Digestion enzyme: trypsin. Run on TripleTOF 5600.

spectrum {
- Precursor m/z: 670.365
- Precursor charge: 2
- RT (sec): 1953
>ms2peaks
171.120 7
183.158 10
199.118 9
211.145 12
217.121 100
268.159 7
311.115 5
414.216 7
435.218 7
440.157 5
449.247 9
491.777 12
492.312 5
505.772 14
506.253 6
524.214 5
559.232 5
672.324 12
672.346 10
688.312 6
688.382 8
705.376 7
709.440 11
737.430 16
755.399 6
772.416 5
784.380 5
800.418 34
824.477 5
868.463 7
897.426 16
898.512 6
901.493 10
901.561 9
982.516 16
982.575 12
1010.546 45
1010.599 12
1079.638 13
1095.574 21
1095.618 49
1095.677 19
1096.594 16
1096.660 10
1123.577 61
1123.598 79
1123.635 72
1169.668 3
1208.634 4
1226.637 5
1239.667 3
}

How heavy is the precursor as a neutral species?
The m/z less the proton mass (1.00728), all multiplied by 2, is 1338.715 Da.

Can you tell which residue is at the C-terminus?
T, threonine.

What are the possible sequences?
IGTDERQPLLPT
Match confidence: 99%

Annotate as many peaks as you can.
y2 (217.121), internal ERQ (414.216), b9++ (505.772), b6 (672.324), b7 (800.418), y7 (824.477), b8 (897.426), b9 (1010.546), a10 (1095.618), b10 (1123.598), y11-H2O (1208.634), y11 (1226.637)

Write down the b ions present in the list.
b6, b7, b8, b9 and b10.

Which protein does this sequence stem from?
CMP-sialic acid transporter 5 (CSTLP5_3, A0A3L6ESS1, Zea mays), residues 432 to 443 (not unique: other genes encoding it, 2).

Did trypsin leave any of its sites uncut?
1, namely after R6.